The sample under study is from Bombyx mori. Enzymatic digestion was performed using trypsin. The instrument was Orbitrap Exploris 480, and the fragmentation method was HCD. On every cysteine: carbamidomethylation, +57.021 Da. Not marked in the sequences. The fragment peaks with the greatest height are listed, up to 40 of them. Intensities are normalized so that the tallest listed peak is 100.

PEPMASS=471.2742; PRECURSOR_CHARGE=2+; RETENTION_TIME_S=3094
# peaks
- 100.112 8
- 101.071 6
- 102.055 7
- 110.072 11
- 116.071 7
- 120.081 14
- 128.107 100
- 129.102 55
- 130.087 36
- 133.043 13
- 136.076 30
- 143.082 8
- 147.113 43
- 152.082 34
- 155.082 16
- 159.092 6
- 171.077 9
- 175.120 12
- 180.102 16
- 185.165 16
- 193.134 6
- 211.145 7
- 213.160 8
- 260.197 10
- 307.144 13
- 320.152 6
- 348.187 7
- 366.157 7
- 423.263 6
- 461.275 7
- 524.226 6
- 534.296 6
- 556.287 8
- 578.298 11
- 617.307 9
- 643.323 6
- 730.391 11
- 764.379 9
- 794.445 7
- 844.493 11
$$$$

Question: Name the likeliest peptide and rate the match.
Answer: PGVNIIGGSK
Assignment confidence: firm

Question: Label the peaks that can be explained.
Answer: 129.102 -> y1-H2O, 130.087 -> y1-NH3, 147.113 -> y1, 155.082 -> b2, 348.187 -> y4, 461.275 -> y5, 844.493 -> y9

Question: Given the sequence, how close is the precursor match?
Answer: A theoretical m/z of 471.2744 puts the error at -0.4 ppm.

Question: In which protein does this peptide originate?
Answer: glutamate synthase (NADH) (751838, A0A8R2R3A0), residues 1228 to 1237 (shared; other genes: 1).